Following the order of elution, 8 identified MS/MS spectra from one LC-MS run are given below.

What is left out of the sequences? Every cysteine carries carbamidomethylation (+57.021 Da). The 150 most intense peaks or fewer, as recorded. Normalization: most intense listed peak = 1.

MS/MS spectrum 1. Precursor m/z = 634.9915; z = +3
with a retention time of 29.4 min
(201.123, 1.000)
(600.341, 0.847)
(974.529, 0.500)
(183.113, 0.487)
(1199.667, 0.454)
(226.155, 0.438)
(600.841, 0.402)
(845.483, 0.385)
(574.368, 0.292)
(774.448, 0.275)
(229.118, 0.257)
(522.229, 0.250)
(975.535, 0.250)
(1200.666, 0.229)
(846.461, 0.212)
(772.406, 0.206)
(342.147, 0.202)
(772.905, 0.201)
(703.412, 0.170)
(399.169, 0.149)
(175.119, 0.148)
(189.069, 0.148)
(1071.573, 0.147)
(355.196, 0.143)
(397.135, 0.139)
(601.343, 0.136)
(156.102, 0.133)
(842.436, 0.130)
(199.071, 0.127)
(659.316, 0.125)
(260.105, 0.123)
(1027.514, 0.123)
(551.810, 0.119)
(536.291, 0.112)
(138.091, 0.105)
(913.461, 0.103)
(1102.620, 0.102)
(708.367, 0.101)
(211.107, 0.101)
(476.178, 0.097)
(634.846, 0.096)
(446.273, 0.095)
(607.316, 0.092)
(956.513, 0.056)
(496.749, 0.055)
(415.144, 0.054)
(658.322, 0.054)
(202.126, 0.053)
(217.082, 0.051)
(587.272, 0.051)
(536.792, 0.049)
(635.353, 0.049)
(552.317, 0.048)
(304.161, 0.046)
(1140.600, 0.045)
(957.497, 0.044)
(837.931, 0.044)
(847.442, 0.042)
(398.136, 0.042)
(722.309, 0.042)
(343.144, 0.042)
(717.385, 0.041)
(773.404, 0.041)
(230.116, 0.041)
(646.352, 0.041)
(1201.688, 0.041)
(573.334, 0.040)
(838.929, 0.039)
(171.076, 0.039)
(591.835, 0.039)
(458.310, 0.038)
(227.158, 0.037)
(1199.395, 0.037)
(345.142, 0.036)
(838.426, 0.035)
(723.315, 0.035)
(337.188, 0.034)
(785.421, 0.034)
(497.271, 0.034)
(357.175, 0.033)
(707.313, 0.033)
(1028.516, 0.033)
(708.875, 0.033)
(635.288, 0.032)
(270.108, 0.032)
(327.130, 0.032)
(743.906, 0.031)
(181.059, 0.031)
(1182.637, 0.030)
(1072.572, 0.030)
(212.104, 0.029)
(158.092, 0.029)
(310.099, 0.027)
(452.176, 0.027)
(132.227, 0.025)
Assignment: EVMGATDPKEAAEGTIRK
Estimated probability: 99%
Precursor neutral mass: 1901.953 Da
Ions assigned:
  201.123 a2
  600.341 y11^2
  974.529 y9
  1199.667 y11
  226.155 internal-PK
  600.841 y11^2 13C
  845.483 y8
  574.368 y5
  774.448 y7
  229.118 b2
  975.535 y9 13C
  1200.666 y11 13C
  772.406 y15^2
  342.147 b3-H2O
  772.905 y15^2 13C
  703.412 y6
  399.169 b4-H2O
  189.069 internal-MG
  355.196 internal-PKE
  601.343 y11^2 13C2
  199.071 internal-TD-H2O
  260.105 internal-MGA
  551.810 y10^2
  1102.620 y10
  211.107 b2-H2O
  956.513 y9-H2O
  202.126 a2 13C
  217.082 internal-TD
  552.317 y10^2 13C
  957.497 y9-NH3
  837.931 y16^2
  773.404 y15^2 13C2
  838.929 y16^2 13C2
  591.835 y11-NH3^2
  227.158 internal-PK 13C
  345.142 internal-GATD
  838.426 y16^2 13C
  337.188 internal-PKE-H2O
  497.271 internal-PKEAA
  743.906 y14^2
  1182.637 y11-NH3

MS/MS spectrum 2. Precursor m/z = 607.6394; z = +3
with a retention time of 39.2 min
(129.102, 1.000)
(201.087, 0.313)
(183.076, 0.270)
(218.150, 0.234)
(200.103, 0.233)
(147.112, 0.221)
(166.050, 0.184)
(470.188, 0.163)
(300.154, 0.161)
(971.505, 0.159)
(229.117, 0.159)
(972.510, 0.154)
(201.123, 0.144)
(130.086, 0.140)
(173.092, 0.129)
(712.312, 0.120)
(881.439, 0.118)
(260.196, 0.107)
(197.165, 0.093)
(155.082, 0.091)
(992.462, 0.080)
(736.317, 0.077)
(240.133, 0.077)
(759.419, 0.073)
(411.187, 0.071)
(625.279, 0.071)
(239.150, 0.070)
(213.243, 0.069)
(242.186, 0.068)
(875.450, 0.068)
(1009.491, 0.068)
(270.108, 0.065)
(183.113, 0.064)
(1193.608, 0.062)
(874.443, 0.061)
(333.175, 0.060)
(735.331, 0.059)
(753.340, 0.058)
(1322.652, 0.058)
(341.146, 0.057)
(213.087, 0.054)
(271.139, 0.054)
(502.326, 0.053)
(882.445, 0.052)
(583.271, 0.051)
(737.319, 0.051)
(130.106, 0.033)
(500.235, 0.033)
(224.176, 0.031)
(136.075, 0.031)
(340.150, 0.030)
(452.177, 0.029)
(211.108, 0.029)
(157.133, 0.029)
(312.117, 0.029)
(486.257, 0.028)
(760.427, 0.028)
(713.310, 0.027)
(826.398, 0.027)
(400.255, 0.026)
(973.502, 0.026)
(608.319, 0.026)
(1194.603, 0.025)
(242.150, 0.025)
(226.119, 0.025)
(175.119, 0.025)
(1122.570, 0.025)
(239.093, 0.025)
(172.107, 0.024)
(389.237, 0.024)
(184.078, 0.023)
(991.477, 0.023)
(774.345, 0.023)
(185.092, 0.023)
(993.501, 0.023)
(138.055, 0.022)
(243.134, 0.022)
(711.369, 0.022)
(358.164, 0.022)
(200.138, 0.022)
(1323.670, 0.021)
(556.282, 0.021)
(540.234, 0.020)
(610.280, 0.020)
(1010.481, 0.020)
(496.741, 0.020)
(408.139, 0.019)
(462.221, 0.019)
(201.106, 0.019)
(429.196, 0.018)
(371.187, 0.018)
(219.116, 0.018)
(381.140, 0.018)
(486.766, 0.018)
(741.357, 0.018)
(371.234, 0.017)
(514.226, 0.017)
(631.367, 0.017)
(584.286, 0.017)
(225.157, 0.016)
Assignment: AQAEVEAIQKQYEDAK
Estimated probability: 99%
Precursor neutral mass: 1819.896 Da
Ions assigned:
  129.102 y1-H2O
  183.076 b2-NH3
  218.150 y2
  200.103 b2
  147.112 y1
  300.154 internal-AEV
  201.123 y2-NH3
  130.086 y1-NH3
  881.439 y7
  992.462 y8-NH3
  736.317 y6-NH3
  625.279 y5
  1009.491 y8
  1193.608 y10
  333.175 y3
  735.331 y6-H2O
  753.340 y6
  1322.652 y11
  271.139 b3
  882.445 y7 13C
  737.319 y6-NH3 13C
  130.106 y1-H2O 13C
  136.075 imm(Y)
  1194.603 y10 13C
  1122.570 y9
  172.107 a2
  184.078 b2-NH3 13C
  991.477 y8-H2O
  711.369 y12^2
  200.138 y2-H2O
  610.280 b6-H2O
  496.741 y8-NH3^2
  408.139 internal-YED
  462.221 y4
  201.106 b2 13C
  429.196 internal-AEVE

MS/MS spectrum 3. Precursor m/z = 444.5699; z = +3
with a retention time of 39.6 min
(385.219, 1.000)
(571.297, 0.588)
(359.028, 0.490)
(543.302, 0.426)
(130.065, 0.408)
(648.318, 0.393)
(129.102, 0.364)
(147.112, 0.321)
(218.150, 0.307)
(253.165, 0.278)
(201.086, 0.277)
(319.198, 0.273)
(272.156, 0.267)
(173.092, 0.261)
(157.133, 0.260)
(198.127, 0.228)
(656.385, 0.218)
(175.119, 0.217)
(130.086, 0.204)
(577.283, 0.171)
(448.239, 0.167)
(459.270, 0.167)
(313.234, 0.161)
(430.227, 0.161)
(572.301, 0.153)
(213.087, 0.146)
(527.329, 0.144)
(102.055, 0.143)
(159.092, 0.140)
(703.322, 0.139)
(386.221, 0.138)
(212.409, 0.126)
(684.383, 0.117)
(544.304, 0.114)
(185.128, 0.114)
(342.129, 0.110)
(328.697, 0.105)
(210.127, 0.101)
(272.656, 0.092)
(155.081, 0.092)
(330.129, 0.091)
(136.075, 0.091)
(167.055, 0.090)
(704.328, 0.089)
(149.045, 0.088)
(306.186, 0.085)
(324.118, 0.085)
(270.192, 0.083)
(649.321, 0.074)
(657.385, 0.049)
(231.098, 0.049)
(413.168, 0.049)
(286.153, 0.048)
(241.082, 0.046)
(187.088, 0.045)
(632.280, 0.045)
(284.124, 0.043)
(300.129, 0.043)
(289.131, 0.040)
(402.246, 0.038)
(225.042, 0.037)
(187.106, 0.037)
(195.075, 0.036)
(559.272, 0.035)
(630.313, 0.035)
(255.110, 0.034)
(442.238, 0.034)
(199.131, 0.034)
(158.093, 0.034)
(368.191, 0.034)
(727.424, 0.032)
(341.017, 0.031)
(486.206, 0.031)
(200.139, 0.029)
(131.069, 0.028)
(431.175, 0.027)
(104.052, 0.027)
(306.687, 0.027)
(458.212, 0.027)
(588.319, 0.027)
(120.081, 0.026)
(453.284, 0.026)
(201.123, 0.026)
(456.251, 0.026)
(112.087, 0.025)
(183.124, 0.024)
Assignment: LRDWIAEETAK
Estimated probability: 99%
Precursor neutral mass: 1330.688 Da
Ions assigned:
  385.219 b3
  571.297 b4
  543.302 a4
  648.318 y6
  129.102 y1-H2O
  147.112 y1
  218.150 y2
  253.165 b2-NH3
  201.086 internal-AE
  319.198 y3
  173.092 internal-TA
  157.133 internal-IA-CO
  656.385 a5
  130.086 y1-NH3
  577.283 y5
  448.239 y4
  430.227 y4-H2O
  572.301 b4 13C
  213.087 internal-ET-H2O
  102.055 imm(E)
  159.092 imm(W)
  386.221 b3 13C
  684.383 b5
  544.304 a4 13C
  185.128 internal-IA
  155.081 internal-TA-H2O
  330.129 internal-AEE
  270.192 b2
  649.321 y6 13C
  657.385 a5 13C
  231.098 internal-ET
  286.153 b4^2
  559.272 y5-H2O
  630.313 y6-H2O
  368.191 b3-NH3
  200.139 y2-H2O
  431.175 internal-AEET
  458.212 internal-RDW
  201.123 y2-NH3
  112.087 imm(R-NH3)

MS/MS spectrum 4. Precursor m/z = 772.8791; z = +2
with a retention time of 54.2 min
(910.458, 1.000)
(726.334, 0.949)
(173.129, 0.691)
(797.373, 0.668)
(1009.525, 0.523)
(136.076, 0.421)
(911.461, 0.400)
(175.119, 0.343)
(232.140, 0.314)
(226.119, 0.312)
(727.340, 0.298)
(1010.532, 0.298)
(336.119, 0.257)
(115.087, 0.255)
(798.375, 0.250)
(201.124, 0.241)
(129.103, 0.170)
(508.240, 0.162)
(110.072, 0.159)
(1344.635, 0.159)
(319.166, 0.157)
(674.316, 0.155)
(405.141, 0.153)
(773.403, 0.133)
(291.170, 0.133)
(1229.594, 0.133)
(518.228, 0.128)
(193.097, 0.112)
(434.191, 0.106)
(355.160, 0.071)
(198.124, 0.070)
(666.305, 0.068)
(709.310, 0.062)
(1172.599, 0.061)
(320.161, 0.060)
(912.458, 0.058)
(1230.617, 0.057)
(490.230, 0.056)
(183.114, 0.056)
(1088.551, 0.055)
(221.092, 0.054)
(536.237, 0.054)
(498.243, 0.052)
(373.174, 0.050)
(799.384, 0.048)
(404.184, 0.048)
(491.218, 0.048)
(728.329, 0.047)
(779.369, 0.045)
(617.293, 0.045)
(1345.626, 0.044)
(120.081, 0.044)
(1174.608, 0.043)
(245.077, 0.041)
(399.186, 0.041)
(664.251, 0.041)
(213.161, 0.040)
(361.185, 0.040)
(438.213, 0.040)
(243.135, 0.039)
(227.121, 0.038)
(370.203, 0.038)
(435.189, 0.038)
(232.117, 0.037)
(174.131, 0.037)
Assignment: SLDGYVLAPMHEGR
Estimated probability: 99%
Precursor neutral mass: 1543.744 Da
Ions assigned:
  910.458 y8
  726.334 y6
  173.129 a2
  797.373 y7
  1009.525 y9
  136.076 imm(Y)
  911.461 y8 13C
  175.119 y1
  232.140 y2
  727.340 y6 13C
  1010.532 y9 13C
  336.119 internal-DGY
  798.375 y7 13C
  201.124 b2
  508.240 a5
  110.072 imm(H)
  1344.635 y12
  1229.594 y11
  518.228 b5-H2O
  193.097 internal-GY-CO
  355.160 b4-H2O
  709.310 y6-NH3
  1172.599 y10
  320.161 internal-GYV
  912.458 y8 13C2
  183.114 b2-H2O
  221.092 internal-GY
  536.237 b5
  498.243 y4
  373.174 b4
  799.384 y7 13C2
  779.369 y7-H2O
  617.293 b6-H2O
  399.186 y7^2
  213.161 internal-VL
  361.185 y3
  435.189 internal-DGYV
  174.131 a2 13C

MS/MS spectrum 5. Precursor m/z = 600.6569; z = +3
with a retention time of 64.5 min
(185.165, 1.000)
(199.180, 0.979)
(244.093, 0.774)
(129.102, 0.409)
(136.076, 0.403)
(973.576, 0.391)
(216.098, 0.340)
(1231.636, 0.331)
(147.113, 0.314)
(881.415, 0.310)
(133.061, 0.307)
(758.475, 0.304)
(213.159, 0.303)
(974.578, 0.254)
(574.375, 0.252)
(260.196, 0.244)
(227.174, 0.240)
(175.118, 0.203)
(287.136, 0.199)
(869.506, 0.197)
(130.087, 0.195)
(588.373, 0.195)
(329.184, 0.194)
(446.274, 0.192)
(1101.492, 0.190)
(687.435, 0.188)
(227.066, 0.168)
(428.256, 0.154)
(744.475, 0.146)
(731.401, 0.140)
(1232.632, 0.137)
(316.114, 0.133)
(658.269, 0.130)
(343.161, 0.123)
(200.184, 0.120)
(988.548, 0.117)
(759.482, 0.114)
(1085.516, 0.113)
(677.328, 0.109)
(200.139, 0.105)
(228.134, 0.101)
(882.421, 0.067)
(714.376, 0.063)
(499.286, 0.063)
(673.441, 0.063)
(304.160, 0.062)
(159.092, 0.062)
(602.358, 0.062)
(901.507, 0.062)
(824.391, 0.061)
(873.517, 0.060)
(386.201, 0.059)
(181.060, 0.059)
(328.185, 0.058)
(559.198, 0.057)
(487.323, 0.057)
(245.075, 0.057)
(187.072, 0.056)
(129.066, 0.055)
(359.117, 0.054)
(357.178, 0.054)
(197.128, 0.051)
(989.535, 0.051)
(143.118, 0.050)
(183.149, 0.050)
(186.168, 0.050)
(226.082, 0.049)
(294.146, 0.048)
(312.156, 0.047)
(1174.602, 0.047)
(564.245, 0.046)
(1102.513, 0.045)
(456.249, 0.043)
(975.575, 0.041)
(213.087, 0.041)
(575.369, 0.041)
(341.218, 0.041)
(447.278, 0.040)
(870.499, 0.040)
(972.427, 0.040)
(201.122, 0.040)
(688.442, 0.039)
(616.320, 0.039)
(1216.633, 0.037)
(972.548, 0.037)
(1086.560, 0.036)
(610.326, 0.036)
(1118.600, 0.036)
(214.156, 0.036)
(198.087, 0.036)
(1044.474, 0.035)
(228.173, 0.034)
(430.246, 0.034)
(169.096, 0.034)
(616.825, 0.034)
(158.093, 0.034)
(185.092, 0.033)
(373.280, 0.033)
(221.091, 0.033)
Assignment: LVDQIGGEDEAVKWLK
Estimated probability: 99%
Precursor neutral mass: 1798.949 Da
Ions assigned:
  185.165 a2
  244.093 internal-GGE
  129.102 y1-H2O
  1231.636 y11
  147.113 y1
  213.159 b2
  574.375 y4
  260.196 y2
  130.087 y1-NH3
  446.274 y3
  428.256 y7-H2O^2
  744.475 y6
  1232.632 y11 13C
  316.114 internal-DEA
  343.161 internal-VDQ
  988.548 y8
  228.134 internal-IGG
  673.441 y5
  159.092 imm(W)
  873.517 y7
  328.185 b3
  359.117 internal-GGED
  357.178 internal-DQI
  186.168 a2 13C
  226.082 internal-GGE-H2O
  1174.602 y10
  456.249 b4
  447.278 y3 13C
  616.320 y11^2
  616.825 y11^2 13C
Likely interfering peptide: LISQAVTNLIK, 2+, precursor 600.37. Ions: b2 227.174, y3 373.280, y4 487.323, y5 588.373, y6 687.435, y7 758.475

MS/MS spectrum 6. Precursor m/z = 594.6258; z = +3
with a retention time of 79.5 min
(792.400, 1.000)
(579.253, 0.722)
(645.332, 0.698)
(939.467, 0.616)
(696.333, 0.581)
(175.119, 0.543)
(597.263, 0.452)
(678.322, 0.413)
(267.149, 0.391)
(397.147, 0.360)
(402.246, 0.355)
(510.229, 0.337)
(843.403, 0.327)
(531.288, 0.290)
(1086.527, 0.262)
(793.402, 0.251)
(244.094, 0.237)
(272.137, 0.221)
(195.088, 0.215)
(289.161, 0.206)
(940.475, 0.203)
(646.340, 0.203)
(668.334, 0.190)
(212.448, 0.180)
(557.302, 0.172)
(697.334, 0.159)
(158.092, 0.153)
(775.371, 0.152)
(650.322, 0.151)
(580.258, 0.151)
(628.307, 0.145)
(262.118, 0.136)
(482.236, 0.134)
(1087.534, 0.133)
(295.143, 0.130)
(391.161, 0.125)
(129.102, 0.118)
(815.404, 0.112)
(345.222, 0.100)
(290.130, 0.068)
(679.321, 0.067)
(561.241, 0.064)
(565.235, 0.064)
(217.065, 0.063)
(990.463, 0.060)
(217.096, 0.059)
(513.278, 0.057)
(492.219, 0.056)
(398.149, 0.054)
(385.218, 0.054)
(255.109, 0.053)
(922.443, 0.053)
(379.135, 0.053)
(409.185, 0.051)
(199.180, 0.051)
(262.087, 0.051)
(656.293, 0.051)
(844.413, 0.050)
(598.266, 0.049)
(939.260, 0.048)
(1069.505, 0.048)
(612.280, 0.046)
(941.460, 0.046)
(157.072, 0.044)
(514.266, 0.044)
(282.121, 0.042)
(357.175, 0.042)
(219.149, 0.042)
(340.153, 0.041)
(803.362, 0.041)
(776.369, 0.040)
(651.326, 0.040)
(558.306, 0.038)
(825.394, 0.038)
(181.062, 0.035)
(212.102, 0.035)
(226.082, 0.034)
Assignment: HGSDLSVFFFNEINR
Estimated probability: 99%
Precursor neutral mass: 1780.856 Da
Ions assigned:
  792.400 y6
  579.253 b6-H2O
  645.332 y5
  939.467 y7
  696.333 b7
  175.119 y1
  597.263 b6
  678.322 b7-H2O
  267.149 internal-FF-CO
  397.147 b4
  402.246 y3
  510.229 b5
  843.403 b8
  531.288 y4
  1086.527 y8
  793.402 y6 13C
  244.094 internal-NE
  272.137 y2-NH3
  195.088 b2
  289.161 y2
  940.475 y7 13C
  646.340 y5 13C
  668.334 a7
  697.334 b7 13C
  158.092 y1-NH3
  775.371 y6-NH3
  580.258 b6-H2O 13C
  628.307 y5-NH3
  262.118 internal-FN
  482.236 a5
  1087.534 y8 13C
  295.143 internal-FF
  391.161 internal-FNE
  815.404 a8
  290.130 b6-H2O^2
  679.321 b7-H2O 13C
  990.463 b9
  513.278 y4-H2O
  492.219 b5-H2O
  398.149 b4 13C
  385.218 y3-NH3
  922.443 y7-NH3
  379.135 b4-H2O
  409.185 internal-FFN
  844.413 b8 13C
  598.266 b6 13C
  1069.505 y8-NH3
  514.266 y4-NH3
  282.121 b3
  357.175 internal-NEI
  776.369 y6-NH3 13C
  825.394 b8-H2O
  226.082 internal-NE-H2O

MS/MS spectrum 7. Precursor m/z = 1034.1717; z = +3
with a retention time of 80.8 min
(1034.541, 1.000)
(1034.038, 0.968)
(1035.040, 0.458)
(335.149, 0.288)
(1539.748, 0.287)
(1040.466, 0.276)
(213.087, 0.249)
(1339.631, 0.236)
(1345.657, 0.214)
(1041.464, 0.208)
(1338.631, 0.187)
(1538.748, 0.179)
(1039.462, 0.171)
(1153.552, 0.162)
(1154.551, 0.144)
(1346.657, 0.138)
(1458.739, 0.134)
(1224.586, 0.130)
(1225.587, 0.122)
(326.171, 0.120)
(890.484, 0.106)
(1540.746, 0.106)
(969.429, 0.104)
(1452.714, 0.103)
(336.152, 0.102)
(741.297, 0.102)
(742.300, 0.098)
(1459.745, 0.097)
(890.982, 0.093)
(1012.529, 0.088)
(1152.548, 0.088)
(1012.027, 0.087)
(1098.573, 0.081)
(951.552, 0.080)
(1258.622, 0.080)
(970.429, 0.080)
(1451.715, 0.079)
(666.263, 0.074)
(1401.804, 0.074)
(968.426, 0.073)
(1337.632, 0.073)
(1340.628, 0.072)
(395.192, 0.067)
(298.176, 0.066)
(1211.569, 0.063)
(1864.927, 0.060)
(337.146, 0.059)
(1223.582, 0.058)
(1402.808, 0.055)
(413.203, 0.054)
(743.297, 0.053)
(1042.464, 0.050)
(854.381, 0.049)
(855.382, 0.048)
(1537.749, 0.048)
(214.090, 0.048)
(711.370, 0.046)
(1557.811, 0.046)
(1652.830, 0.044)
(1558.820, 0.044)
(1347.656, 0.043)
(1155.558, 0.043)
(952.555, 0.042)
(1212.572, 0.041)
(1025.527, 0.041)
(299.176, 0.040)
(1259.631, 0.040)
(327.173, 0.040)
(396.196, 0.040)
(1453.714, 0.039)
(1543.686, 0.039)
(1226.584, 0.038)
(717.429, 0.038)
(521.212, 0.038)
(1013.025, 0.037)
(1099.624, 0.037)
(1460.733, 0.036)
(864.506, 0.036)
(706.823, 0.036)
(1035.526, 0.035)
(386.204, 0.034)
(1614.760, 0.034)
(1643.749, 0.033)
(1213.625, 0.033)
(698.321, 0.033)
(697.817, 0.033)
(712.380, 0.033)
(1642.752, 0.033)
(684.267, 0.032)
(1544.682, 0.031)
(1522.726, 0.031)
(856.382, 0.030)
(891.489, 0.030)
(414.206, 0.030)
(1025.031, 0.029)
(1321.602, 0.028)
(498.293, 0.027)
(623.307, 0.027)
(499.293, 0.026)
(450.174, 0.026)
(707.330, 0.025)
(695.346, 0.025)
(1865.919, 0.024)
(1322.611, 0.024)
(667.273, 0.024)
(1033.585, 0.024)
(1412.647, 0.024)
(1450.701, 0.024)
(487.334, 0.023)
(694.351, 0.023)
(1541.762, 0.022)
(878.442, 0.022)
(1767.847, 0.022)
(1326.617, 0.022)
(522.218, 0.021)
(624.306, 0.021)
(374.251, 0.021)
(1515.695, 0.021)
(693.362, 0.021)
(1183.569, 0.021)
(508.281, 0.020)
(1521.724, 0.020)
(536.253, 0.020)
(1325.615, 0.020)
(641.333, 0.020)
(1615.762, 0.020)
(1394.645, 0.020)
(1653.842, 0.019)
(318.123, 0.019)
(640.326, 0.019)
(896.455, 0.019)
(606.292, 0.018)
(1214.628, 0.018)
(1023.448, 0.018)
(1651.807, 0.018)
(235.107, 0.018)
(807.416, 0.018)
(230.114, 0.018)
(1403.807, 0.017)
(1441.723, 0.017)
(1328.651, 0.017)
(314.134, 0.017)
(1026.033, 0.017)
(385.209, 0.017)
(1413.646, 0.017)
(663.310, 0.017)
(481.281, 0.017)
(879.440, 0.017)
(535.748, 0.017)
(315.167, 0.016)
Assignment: YADTTRENFINSMVISCFSFTEIAKR
Estimated probability: 99%
Precursor neutral mass: 3099.493 Da
Ions assigned:
  1345.657 y11
  1346.657 y11 13C
  1458.739 y12
  1459.745 y12 13C
  1258.622 y10
  1211.569 b10
  1557.811 y13
  1558.820 y13 13C
  1347.656 y11 13C2
  1212.572 b10 13C
  1259.631 y10 13C
  1543.686 b13
  717.429 y6
  706.823 b12^2
  1614.760 a14
  1643.749 b14 13C
  698.321 b12-NH3^2
  697.817 b12-H2O^2
  1642.752 b14
  1544.682 b13 13C
  707.330 b12^2 13C
  1412.647 b12
  487.334 y4
  1326.617 b11 13C
  374.251 y3
  1515.695 a13
  1183.569 a10
  1325.615 b11
  1615.762 a14 13C
  1394.645 b12-H2O
  606.292 b10^2
  235.107 b2
  1441.723 y12-NH3
  1413.646 b12 13C
  663.310 b11^2

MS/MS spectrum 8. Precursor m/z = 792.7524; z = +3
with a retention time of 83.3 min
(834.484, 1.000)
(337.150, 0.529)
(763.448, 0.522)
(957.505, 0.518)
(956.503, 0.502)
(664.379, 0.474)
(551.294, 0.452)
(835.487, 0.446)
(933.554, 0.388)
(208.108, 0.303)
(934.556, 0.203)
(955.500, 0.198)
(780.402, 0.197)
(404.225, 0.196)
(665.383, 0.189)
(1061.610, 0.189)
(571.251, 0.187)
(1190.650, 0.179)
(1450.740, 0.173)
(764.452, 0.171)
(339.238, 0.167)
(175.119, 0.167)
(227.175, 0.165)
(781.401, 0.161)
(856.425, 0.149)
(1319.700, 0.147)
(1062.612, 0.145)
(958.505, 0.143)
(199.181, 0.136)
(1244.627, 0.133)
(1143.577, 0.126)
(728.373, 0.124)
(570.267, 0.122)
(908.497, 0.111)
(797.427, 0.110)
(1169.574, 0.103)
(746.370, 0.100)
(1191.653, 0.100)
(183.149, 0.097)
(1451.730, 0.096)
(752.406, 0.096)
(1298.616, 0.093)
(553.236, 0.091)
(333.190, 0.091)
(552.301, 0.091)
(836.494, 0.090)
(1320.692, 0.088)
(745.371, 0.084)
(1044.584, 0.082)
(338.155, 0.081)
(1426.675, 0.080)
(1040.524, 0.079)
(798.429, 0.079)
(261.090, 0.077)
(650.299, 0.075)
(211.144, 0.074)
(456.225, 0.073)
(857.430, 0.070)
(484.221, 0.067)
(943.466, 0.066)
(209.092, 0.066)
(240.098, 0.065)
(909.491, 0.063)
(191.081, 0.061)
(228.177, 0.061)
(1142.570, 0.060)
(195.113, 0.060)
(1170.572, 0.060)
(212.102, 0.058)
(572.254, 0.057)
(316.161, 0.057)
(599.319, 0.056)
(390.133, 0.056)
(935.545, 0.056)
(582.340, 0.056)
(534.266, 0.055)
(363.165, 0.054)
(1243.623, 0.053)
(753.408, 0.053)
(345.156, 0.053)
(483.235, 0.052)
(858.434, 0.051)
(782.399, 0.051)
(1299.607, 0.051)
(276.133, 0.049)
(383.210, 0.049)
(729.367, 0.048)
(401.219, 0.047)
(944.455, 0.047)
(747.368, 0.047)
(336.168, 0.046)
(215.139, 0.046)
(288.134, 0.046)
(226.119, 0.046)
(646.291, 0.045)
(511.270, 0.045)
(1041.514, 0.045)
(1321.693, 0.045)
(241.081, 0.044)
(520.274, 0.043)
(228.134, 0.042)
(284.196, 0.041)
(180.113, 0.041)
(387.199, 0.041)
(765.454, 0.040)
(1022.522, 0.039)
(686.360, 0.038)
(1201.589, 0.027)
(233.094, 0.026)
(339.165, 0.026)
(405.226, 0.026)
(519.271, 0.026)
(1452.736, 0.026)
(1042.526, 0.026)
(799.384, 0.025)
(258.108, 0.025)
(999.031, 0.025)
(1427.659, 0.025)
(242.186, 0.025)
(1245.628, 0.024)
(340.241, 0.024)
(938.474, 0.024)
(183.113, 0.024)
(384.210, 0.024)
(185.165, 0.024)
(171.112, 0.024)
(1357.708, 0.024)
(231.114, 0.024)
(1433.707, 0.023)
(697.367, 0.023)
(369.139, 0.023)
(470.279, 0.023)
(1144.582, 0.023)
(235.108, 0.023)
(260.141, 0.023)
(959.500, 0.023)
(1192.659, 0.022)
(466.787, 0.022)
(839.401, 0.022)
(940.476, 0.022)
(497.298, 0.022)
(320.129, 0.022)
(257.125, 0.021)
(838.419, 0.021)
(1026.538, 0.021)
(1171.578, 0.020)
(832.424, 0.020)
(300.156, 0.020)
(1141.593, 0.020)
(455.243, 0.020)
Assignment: QPQFSPLKMEEQVAVIFAGTR
Estimated probability: 99%
Precursor neutral mass: 2375.235 Da
Ions assigned:
  834.484 y8
  337.150 b3-NH3
  763.448 y7
  664.379 y6
  551.294 y5
  835.487 y8 13C
  933.554 y9
  208.108 b2-H2O
  934.556 y9 13C
  780.402 b7-H2O
  404.225 y4
  665.383 y6 13C
  1061.610 y10
  571.251 b5-NH3
  1190.650 y11
  1450.740 y13
  764.452 y7 13C
  339.238 internal-PLK
  175.119 y1
  781.401 b7-H2O 13C
  1319.700 y12
  1062.612 y10 13C
  570.267 b5-H2O
  908.497 b8-H2O
  1169.574 b10-NH3
  1191.653 y11 13C
  183.149 internal-PL-CO
  1298.616 b11-NH3
  333.190 y3
  552.301 y5 13C
  836.494 y8 13C2
  1320.692 y12 13C
  1044.584 y10-NH3
  338.155 b3-NH3 13C
  1426.675 b12-NH3
  1040.524 b9-NH3
  261.090 internal-ME
  211.144 internal-PL
  484.221 b4-NH3
  209.092 b2-NH3
  240.098 internal-EQ-H2O
  1170.572 b10-NH3 13C
  572.254 b5-NH3 13C
  316.161 y3-NH3
  599.319 internal-PLKME
  390.133 internal-MEE
  534.266 y5-NH3
  363.165 internal-QFS
  345.156 internal-QFS-H2O
  483.235 b4-H2O
  782.399 b7-H2O 13C2
  276.133 internal-QF
  336.168 b3-H2O
  226.119 b2
  1321.693 y12 13C2
  520.274 b9-H2O^2
  228.134 internal-QV
  284.196 internal-AVI
  387.199 y4-NH3
  765.454 y7 13C2
  233.094 internal-ME-CO
  405.226 y4 13C
  258.108 internal-EQ
  242.186 internal-LK
  340.241 internal-PLK 13C
  171.112 internal-VA
  1433.707 y13-NH3
  470.279 internal-PLKM
  235.108 internal-FS
  260.141 internal-KM
  1192.659 y11 13C2
  1171.578 b10-NH3 13C2
  455.243 b8-NH3^2

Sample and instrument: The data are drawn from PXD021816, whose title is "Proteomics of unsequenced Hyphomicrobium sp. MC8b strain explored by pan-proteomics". The analysed material came from Hyphomicrobium sp. MC8b. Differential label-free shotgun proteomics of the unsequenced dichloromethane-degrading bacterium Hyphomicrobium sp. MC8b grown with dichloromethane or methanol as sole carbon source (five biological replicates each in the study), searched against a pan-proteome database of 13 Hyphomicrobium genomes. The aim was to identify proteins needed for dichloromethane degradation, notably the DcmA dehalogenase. Cell pellets lysed in LDS buffer with bead beating; short SDS-PAGE, single gel band in-gel trypsin digestion; nanoLC C18 90-min gradient on Q Exactive HF, Top20 data-dependent HCD, label-free quantification. Sample details: strain: MC8b; material: cells; medium: mineral minimal medium; time: exponential phase; genome: PRJEB40967. Proteins were cut into peptides with trypsin. The instrument used was Q Exactive HF.